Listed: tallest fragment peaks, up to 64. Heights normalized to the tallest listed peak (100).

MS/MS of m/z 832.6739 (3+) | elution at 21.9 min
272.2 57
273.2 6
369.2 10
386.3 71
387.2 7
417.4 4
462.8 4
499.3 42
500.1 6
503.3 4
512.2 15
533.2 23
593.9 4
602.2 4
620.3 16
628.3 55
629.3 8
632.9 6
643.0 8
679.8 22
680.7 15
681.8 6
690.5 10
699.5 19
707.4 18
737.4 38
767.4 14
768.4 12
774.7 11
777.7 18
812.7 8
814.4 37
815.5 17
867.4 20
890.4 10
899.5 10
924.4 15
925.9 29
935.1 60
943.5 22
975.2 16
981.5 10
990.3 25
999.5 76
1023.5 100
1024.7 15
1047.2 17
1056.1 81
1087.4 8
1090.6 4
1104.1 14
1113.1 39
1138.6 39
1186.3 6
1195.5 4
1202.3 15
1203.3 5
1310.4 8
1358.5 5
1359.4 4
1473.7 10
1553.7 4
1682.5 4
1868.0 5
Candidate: (+229.16)-SSESSC(+57.02)GVDGDY(+79.97)EDAELNPR
Reliability: 99%
Modified residues: a TMT 6/10/11-plex tag on the N-terminus, carbamidomethylation on C6 and phosphorylation on Y12 | Formula: C94[13C]4H152N26[15N]O45PS | Calculated monoisotopic mass: 2494.9998 Da | Matched intensity: 85% | Backbone bonds with an ion: 17 of 19 | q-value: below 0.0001 | Measured neutral mass: 2495.000 Da | Order taken from the database: S2-E3, P19-R20
Identified fragments:
y2: 272.2
y3-NH3: 369.2
y3: 386.3
y3 isotope: 387.2
b7++: 462.8
y4: 499.3
y4 isotope: 500.1
b8++: 512.2
b3: 533.2
y9++: 593.9
b4-H2O: 602.2
b4: 620.3
y5: 628.3
y5 isotope: 629.3
y11++: 679.8
y6: 699.5
b5: 707.4
y12++: 737.4
b12++ or y13-H2O++: 777.7
y7: 814.4
b6: 867.4
b14-H2O++: 890.4
b14++: 899.5
b7: 924.4
b15-H2O++: 925.9
b15++: 935.1
y8: 943.5
b16-H2O++: 990.3
b16++: 999.5
b8: 1023.5
b8 isotope: 1024.7
y18++ or b17-H2O++: 1047.2
b17++: 1056.1
y19++: 1090.6
b18-H2O++: 1104.1
b18++: 1113.1
b9: 1138.6
b10: 1195.5
y11: 1358.5
y11 isotope: 1359.4
y12: 1473.7
b12: 1553.7

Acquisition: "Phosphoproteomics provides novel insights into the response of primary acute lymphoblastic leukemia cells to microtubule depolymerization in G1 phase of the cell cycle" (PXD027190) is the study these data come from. In terms of species, the sample is from Homo sapiens. The study asks which protein expression and phosphorylation changes follow microtubule depolymerization by vincristine in G1-phase primary acute lymphoblastic leukemia cells. Elutriated G1 cells were treated with vehicle or vincristine for 12 h, with or without palbociclib pretreatment to block death induction, in biological triplicate and measured by TMT-multiplexed phosphoproteomics and total proteomics. Proteolysis was carried out with trypsin. Instrument for these spectra: Orbitrap Fusion Lumos. MS2 resolution: low (0.5 m/z tolerance).